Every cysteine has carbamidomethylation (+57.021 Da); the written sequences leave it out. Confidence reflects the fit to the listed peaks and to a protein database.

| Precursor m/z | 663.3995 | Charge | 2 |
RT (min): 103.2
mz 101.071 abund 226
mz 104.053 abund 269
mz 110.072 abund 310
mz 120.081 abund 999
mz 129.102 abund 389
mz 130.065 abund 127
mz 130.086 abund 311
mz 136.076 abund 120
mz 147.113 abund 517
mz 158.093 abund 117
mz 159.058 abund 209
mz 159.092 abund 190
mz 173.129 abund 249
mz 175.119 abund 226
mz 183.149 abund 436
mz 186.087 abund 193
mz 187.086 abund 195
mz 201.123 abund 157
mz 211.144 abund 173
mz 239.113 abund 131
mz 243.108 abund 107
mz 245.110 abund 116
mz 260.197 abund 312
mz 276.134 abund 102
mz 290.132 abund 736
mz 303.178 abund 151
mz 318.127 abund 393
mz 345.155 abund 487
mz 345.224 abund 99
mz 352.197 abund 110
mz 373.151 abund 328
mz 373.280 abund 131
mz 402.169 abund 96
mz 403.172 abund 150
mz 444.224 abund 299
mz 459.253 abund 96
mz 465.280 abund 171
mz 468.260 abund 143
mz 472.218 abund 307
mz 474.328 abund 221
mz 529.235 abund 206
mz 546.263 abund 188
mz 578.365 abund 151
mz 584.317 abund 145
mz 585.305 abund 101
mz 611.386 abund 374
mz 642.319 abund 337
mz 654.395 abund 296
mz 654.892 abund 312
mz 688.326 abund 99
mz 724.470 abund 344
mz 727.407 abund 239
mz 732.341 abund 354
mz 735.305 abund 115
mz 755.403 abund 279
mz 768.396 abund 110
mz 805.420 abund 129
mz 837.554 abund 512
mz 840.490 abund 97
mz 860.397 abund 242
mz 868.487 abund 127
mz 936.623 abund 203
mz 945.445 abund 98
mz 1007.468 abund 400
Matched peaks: y1 +K at 147.113, y2 +L at 260.197, y3 +L at 373.280, y4 +T at 474.328, y5 +H at 611.386, y6 +L at 724.470, y7 +L at 837.554, y8 +V at 936.623, b2 +QG at 186.087, b3 +G at 243.108, y1-H2O at 129.102, y1-NH3 at 130.086, b4-NH3 at 373.151, b5-NH3 at 472.218, b6-H2O at 584.317, b6-NH3 at 585.305, b9-H2O 2+ at 468.260, a1 at 101.071, a2 at 158.093, prec-H2O 2+ at 654.395, prec-NH3 2+ at 654.892, int. HT at 239.113, int. LHT at 352.197, int. LLHT at 465.280, imm H at 110.072, imm F at 120.081
Suggested sequence: QGGFVLLHTLLK (prob. 0.99)
Formula: C63H104N16O15
Precursor mass error: -1.7 ppm
Share of listed intensity explained: 47%
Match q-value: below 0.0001
Residues the ladder does not order: Q1-G2

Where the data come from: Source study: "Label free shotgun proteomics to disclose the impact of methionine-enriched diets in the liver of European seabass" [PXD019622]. Organism: Dicentrarchus labrax. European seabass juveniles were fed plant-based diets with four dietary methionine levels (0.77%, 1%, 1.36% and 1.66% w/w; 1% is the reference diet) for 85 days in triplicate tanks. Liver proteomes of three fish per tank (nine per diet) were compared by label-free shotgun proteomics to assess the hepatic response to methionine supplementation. Sample conditions: material: liver; time: 85 days of feeding. For digestion, trypsin was used. Tandem mass spectra were obtained on Q Exactive.